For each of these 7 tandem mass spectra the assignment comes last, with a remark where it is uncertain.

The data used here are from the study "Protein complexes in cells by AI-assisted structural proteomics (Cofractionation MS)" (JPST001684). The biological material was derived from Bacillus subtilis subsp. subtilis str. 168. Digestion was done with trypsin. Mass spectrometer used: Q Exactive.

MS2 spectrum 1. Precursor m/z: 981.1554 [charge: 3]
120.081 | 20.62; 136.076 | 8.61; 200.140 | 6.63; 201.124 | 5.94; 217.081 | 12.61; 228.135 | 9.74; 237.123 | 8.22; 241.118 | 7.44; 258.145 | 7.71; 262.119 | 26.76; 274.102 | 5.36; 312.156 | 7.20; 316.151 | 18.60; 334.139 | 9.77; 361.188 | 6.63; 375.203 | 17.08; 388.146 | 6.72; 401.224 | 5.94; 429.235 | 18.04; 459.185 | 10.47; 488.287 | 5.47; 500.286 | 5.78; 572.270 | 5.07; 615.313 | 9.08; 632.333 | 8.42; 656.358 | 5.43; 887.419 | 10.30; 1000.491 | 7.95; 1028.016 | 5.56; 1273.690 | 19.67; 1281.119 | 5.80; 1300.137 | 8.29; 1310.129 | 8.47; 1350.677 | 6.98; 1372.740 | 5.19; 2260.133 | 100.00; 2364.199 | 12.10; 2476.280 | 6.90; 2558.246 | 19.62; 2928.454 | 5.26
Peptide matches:
  ADFMLMILRPTM[Oxidation]EELNQIELEFNK (30%)
  ADFMLM[Oxidation]ILRPTMEELNQIELEFNK (20%)
  ADFM[Oxidation]LMILRPTMEELNQIELEFNK (5%)
Annotated peaks for the leading candidate: Imm-F (120.081), b3 (334.139), y5-H2O (632.333), y19 (2364.199)

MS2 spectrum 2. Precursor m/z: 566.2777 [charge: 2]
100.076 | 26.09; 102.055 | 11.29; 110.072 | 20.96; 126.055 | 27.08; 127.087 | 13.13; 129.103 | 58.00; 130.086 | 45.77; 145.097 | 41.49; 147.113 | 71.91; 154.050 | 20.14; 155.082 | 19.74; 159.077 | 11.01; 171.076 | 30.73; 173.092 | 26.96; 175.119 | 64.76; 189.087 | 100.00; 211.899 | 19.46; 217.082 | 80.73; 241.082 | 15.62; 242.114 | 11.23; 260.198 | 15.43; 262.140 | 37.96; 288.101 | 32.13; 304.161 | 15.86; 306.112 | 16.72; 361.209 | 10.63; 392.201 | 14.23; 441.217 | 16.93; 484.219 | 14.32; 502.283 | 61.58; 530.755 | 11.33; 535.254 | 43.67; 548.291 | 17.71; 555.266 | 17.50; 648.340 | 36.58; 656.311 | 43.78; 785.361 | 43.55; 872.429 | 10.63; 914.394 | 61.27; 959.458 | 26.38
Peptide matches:
  ATSSHIC[+71.0371]VDK (90%)
Annotated peaks: Imm-H (110.072), y1-H2O (129.103), y1-NH3 (130.086), a2 (145.097), y1 (147.113), b2-H2O (155.082), b2 (173.092), b3-H2O (242.114), y2 (262.140), y3 (361.209), b5 (484.219), y9 2+ (530.755), y4 (535.254), y5 (648.340), y7 (872.429), y8 (959.458)

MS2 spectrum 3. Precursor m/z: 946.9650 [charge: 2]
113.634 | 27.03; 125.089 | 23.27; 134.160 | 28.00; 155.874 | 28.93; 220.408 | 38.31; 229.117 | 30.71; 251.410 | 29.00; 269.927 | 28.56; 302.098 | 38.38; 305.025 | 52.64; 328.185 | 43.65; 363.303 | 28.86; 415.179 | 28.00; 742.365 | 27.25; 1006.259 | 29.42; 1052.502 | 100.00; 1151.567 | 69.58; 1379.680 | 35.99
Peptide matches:
  EGDLVDIVSESGGEFLAR (90%)
Annotated peaks: internal DL (229.117), b3 (302.098), internal DLV (328.185), b4 (415.179), b7 (742.365), y10 (1052.502), y11 (1151.567), y13 (1379.680)

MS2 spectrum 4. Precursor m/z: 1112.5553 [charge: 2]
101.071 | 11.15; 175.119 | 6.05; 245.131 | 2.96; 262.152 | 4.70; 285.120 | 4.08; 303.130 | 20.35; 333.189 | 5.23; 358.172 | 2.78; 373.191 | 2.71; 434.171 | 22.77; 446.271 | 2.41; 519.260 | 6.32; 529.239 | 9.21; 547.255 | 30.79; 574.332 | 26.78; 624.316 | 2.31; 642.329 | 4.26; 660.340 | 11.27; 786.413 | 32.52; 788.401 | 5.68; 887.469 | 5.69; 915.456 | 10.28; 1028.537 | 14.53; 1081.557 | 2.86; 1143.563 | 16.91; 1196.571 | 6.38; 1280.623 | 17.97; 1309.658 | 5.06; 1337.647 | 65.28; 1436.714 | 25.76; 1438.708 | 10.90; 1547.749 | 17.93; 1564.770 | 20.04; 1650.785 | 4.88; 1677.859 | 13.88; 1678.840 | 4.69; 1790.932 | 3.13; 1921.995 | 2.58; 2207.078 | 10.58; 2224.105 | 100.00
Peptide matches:
  SSQMLIQVGHDIEPDQLASR (99%)
Annotated peaks: Imm-Q (101.071), y1 (175.119), internal ML (245.131), y2 (262.152), b3-H2O (285.120), b3 (303.130), y3 (333.189), internal QML (373.191), b4 (434.171), y4 (446.271), a5 (519.260), b5-H2O (529.239), b5 (547.255), y5 (574.332), b6-H2O (642.329), b6 (660.340), y7 (786.413), b7 (788.401), b8 (887.469), y8 (915.456), y9 (1028.537), b10 (1081.557), y10 (1143.563), b11 (1196.571), y11 (1280.623), b12 (1309.658), y12 (1337.647), y13 (1436.714), b13 (1438.708), y14-NH3 (1547.749), y14 (1564.770), b15 (1650.785), y15 (1677.859), y16 (1790.932), y17 (1921.995), p (2224.105)

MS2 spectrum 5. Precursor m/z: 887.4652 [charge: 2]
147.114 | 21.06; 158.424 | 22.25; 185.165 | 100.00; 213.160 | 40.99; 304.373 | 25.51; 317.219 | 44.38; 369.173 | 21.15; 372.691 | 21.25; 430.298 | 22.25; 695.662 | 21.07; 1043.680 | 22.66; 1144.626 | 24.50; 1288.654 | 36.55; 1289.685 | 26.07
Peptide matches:
  VLDSAGSGDTEQIALGIK (90%)
Annotated peaks: y1 (147.114), a2 (185.165), b2 (213.160), y3 (317.219), y4 (430.298), y11 (1144.626), y13 (1288.654)

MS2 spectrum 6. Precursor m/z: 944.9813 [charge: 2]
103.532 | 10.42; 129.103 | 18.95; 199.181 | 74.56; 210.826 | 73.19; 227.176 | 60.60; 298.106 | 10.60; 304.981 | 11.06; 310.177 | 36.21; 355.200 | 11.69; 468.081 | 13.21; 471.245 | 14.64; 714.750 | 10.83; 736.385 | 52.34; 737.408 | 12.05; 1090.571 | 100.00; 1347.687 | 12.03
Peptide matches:
  LLEDAAADPEKPISEYK (90%)
Annotated peaks: y1-H2O (129.103), a2 (199.181), b2 (227.176), y2 (310.177), internal PEK (355.200), b4 (471.245), y6 (736.385), y9 (1090.571), y12 (1347.687)

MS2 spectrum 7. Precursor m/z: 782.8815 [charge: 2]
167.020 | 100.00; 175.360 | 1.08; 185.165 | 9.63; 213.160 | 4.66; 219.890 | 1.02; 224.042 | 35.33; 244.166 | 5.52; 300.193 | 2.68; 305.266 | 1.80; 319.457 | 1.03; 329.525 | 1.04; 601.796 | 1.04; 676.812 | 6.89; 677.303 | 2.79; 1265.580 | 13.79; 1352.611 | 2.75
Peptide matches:
  VISPEEYM[Oxidation]NELPK (90%)
Annotated peaks: a2 (185.165), b2 (213.160), y2 (244.166), b3 (300.193), y11 2+ (676.812), y10 (1265.580), y11 (1352.611)